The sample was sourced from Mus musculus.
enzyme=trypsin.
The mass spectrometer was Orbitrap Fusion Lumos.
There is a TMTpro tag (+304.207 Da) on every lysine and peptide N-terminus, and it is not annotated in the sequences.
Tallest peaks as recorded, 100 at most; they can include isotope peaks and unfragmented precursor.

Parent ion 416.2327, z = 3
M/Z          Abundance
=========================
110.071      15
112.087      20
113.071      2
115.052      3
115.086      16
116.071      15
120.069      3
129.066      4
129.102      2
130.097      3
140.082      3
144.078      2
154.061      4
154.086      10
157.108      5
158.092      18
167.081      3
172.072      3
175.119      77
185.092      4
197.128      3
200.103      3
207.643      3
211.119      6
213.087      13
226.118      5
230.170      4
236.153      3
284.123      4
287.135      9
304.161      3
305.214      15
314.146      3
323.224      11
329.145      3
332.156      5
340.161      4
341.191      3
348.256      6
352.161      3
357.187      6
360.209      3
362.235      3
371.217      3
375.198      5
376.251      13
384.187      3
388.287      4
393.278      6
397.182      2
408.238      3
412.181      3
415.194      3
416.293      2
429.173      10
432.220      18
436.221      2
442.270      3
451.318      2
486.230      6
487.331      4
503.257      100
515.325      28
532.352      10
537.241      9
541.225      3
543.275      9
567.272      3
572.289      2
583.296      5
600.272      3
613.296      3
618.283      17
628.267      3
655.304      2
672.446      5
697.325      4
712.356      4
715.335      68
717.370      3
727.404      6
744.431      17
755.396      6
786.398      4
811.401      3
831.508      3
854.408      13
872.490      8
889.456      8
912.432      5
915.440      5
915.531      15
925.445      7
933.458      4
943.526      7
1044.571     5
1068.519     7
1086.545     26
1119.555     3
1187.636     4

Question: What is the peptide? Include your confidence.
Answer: ARPDAGAER
Match probability: 99%

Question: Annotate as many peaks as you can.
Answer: 112.087 -> R-NH3 immonium | 129.066 -> AG internal | 157.108 -> y1-H2O+ | 158.092 -> y1-NH3+ | 175.119 -> y1+ | 185.092 -> PD-CO internal | 200.103 -> AGA internal | 213.087 -> PD internal | 284.123 -> PDA internal | 287.135 -> y2-NH3+ | 304.161 -> y2+ | 305.214 -> intact tag | 329.145 -> AGAE internal | 348.256 -> a1+ | 357.187 -> y3-H2O+ | 375.198 -> y3+ | 376.251 -> b1+ | 408.238 -> b5++ | 412.181 -> PDAGA internal | 432.220 -> y4+ | 436.221 -> y8++ | 486.230 -> y5-NH3+ | 503.257 -> y5+ | 515.325 -> b2-NH3+ | 532.352 -> b2+ | 541.225 -> PDAGAE internal | 600.272 -> y6-H2O+ | 618.283 -> y6+ | 697.325 -> y7-H2O+ | 715.335 -> y7+ | 727.404 -> b4-NH3+ | 744.431 -> b4+ | 854.408 -> y8-NH3+ | 872.490 -> b6+ | 915.531 -> a7+ | 943.526 -> b7+

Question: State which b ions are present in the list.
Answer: b1, b2, b4, b5, b6 and b7.

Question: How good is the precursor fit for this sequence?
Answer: Computed m/z 416.2323, giving +1.0 ppm error.